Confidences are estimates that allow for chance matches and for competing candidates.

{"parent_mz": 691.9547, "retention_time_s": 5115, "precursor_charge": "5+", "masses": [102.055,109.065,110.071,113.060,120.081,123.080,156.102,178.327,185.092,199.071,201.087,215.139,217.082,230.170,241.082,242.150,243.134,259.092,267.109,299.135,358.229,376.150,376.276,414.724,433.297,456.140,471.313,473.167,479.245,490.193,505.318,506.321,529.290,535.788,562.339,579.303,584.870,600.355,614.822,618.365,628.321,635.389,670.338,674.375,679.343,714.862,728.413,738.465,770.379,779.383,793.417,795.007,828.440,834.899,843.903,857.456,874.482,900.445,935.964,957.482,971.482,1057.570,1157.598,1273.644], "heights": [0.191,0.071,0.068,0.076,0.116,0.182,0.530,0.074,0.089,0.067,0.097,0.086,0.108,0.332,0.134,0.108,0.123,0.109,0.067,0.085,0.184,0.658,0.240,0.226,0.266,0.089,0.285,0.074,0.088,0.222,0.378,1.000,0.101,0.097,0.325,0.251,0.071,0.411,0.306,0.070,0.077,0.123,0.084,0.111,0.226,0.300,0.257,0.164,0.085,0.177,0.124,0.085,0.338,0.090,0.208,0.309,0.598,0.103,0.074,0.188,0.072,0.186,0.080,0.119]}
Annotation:
* 600.355 = b(3)
* 828.440 = y(5)
* 230.170 = cleaved tag
* 562.339 = y(3)
* 857.456 = b(5)
* 614.822 = y(9)^2+
* 714.862 = y(11)^2+
* 471.313 = b(2)
* 433.297 = y(2)
* 728.413 = b(4)
* 579.303 = y(8)^2+
* 376.276 = y(1)
* 679.343 = y(10)^2+
* 414.724 = y(5)^2+
* 843.903 = y(13)^2+
* 102.055 = Imm-E
* 957.482 = y(6)
* 1057.570 = b(6)
* 358.229 = b(1)
* 779.383 = y(12)^2+
* 241.082 = int. EE-18
* 793.417 = b(11)^2+
* 243.134 = int. IE
* 1273.644 = b(8)
* 259.092 = int. EE
* 217.082 = int. SE
* 242.150 = int. LQ
* 900.445 = y(14)^2+
* 529.290 = b(6)^2+
* 201.087 = int. EA
* 535.788 = y(7)^2+
* 834.899 = y(13)-18^2+
* 479.245 = y(6)^2+
* 215.139 = int. IE-28
* 770.379 = y(12)-18^2+
* 670.338 = y(10)-18^2+
* 1157.598 = y(8)
* 628.321 = b(8)-18^2+
* 935.964 = y(15)^2+
* 971.482 = y(16)^2+
* 110.071 = Imm-H
* 199.071 = int. SE-18
* 267.109 = int. EH
ID: [TMT6plex]-QIEQEK[Lactyl]SELQAALEEAEASLEHEEGK[TMT6plex], leaning
Observed mass: 3454.737 Da

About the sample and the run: Origin (species): Mus musculus. Experimental condition: strain: C57BL/6J; material: quadriceps muscle; extract: TiO2 phosphopeptide enrichment (acetyl-lysine flow-through); sex: male; mixed groups: young, aged, aged + Corylin, pooled reference. Cleaved with trypsin. Analysis was carried out on Orbitrap Fusion Lumos.